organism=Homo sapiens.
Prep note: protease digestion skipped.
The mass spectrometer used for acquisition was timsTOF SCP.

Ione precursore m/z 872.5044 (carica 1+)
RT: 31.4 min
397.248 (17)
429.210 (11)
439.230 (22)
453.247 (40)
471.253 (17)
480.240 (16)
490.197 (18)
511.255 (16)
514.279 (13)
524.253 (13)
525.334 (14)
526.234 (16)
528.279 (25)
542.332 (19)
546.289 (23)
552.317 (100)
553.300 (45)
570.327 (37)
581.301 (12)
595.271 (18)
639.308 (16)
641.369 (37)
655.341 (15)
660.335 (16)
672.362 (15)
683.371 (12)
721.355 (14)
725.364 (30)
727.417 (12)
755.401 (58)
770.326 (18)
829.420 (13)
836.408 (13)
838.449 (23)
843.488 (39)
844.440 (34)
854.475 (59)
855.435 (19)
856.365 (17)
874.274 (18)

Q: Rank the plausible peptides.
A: {"VINGSVANV": "high, 90%"}

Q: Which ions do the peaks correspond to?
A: 453.247 is b5-H2O, 471.253 is b5, 528.279 is y6-H2O, 542.332 is a6, 546.289 is y6, 552.317 is b6-H2O, 553.300 is b6-NH3, 570.327 is b6, 641.369 is b7, 660.335 is y7, 727.417 is a8, 755.401 is b8, 854.475 is p-H2O, 855.435 is p-NH3

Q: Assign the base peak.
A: For m/z 552.317, the assignment is b6-H2O: the first 6 residues (VINGSV), charge 1+ after loss of water.

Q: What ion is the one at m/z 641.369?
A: The peak at m/z 641.369 is the ion b7, which here means the first 7 residues (VINGSVA), charge 1+.

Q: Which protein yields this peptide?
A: Acyl-coenzyme A thioesterase 1 (ACOT1, Q86TX2), residues 253 to 261 (other genes whose proteins hold it: 1).

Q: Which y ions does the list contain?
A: y6 and y7.